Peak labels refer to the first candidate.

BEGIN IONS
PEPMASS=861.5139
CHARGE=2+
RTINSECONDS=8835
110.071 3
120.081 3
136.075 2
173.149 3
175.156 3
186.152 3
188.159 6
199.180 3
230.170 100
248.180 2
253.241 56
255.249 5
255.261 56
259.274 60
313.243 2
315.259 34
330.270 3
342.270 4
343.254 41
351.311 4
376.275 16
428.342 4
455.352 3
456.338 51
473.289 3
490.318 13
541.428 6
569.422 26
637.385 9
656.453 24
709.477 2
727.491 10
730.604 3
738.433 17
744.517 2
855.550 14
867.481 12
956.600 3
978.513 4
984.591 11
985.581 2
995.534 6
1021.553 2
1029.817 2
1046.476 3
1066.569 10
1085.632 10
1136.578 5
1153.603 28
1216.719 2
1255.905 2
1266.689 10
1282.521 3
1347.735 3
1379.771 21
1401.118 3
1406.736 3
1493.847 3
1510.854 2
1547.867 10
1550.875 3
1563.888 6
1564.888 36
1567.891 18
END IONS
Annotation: {"120.081": "imm. F", "230.170": "whole tag", "315.259": "a1", "343.254": "b1", "376.275": "y1", "428.342": "a2", "456.338": "b2", "473.289": "y2-NH3", "490.318": "y2", "541.428": "a3", "569.422": "b3", "637.385": "y3", "656.453": "b4", "709.477": "b5-H2O", "727.491": "b5", "738.433": "y4", "855.550": "b6", "867.481": "y5", "956.600": "a7", "978.513": "y6-NH3", "984.591": "b7", "995.534": "y6", "1066.569": "y7", "1085.632": "b8", "1136.578": "y8-NH3", "1153.603": "y8", "1266.689": "y9", "1379.771": "y10"}
Top hit: (+229.16)-ILISAQETFNK(+229.16), 99%
Calculated monoisotopic mass: 1721.0129 Da | Precursor error: +0.2 ppm | Intensity explained: 60% | Observed mass: 1721.013 Da

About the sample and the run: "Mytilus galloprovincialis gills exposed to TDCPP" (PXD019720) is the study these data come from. Species: Mytilus galloprovincialis. Sample conditions: run type: fraction series; material: gills; mixed conditions: control, solvent control (acetone) and TDCPP 10 µg/L at 7 and 28 days; extract: high pH reversed-phase peptide fraction; fraction: fraction 7. Proteolysis was carried out with trypsin. Acquisition instrument: LTQ Orbitrap Elite.